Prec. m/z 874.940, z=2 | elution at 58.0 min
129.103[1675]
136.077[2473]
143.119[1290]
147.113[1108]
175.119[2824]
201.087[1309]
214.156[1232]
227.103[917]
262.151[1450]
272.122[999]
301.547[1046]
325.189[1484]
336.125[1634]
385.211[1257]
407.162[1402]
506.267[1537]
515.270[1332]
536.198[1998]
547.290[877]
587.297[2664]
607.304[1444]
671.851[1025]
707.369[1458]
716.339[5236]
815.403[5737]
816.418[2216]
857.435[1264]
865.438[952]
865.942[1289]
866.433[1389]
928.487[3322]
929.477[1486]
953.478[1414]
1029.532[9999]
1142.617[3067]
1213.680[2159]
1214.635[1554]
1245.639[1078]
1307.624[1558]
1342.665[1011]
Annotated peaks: 1029.532 is y9; 815.403 is y7; 716.339 is y6; 928.487 is y8; 1142.617 is y10; 175.119 is y1; 587.297 is y5; 536.198 is b5; 336.125 is b3; 506.267 is y9-H2O²⁺; 707.369 is y13²⁺; 262.151 is y2; 407.162 is b4; 515.270 is y9²⁺; 201.087 is internal AE; 385.211 is internal LAEA; 671.851 is y12²⁺
Sequences that fit:
1) AC(+47.98)LAEAITLVESTHSR (probable)
Chemical formula: C71H121N21O28S | Monoisotopic mass: 1747.8411 Da | Share of listed intensity explained: 60% | Backbone bonds with an ion: 11 of 15 | Precursor neutral mass: 1747.865 Da

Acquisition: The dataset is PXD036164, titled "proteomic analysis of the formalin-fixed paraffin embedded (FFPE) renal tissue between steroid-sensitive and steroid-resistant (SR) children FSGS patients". Biological source: Homo sapiens. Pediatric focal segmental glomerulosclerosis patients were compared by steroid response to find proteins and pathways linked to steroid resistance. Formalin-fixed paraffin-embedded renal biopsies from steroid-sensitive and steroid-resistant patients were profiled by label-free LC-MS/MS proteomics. Conditions of this sample: material: kidney biopsy, formalin-fixed paraffin-embedded; clinical group: focal segmental glomerulosclerosis (children). Protease for the digest: trypsin. Instrument and fragmentation method: Q Exactive HF, HCD.